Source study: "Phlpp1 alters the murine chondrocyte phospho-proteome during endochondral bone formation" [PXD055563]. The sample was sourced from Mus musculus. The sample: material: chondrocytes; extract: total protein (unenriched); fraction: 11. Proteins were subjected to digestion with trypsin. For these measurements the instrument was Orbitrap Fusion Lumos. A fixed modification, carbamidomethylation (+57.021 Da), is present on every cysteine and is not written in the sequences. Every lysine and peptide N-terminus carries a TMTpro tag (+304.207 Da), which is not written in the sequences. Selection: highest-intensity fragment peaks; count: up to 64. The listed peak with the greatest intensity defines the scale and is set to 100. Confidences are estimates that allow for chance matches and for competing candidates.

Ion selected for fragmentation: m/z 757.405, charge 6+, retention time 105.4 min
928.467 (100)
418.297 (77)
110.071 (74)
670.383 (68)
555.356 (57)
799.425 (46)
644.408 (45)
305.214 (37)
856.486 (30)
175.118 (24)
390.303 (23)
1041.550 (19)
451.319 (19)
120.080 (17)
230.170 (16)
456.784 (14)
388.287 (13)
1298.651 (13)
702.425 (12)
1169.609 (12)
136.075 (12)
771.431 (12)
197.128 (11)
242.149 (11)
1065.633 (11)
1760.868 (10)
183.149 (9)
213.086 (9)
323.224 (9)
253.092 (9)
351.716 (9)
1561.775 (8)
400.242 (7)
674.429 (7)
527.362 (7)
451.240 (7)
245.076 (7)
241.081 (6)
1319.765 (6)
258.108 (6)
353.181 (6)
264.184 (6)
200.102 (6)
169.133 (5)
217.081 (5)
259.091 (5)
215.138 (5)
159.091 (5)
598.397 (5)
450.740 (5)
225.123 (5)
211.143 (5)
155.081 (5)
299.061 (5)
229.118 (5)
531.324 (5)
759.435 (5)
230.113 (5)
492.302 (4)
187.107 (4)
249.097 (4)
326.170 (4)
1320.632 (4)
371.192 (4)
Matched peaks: 175.118 = y_1 +R; 531.324 = y_5; 644.408 = y_6 +L; 759.435 = y_7 +D; 856.486 = y_8 +P; 492.302 = y_11+++ +VSK; 418.297 = b_1 +L; 555.356 = b_2 +H; 670.383 = b_3 +D; 799.425 = b_4 +E; 928.467 = b_5 +E; 1041.550 = b_6 +I; 1169.609 = b_7 +Q; 1320.632 = b_8 +E[Cation:Na]; 1561.775 = b_10 +LQ; 1760.868 = b_12 +AQ; 390.303 = a_1; 527.362 = a_2; 771.431 = a_4; 187.107 = int. VS; 197.128 = int. LT-H2O; 200.102 = int. QA; 213.086 = int. PD; 215.138 = int. LT; 217.081 = int. DE-CO; 229.118 = int. ID; 230.113 = int. QE-CO; 241.081 = int. EE-H2O; 242.149 = int. IQ; 245.076 = int. DE; 253.092 = int. HD; 258.108 = int. QE; 259.091 = int. EE; 326.170 = int. PDL; 353.181 = int. EIQ-H2O; 371.192 = int. EIQ; 110.071 = imm H; 305.214 = intact tag
Top candidate: LHDEEIQELQAQIQEQHVQIDVDVSKPDLTAALR with a sodium ion in place of a proton (+21.982 Da) (unlocalised) [40%]
Observed mass: 4538.386 Da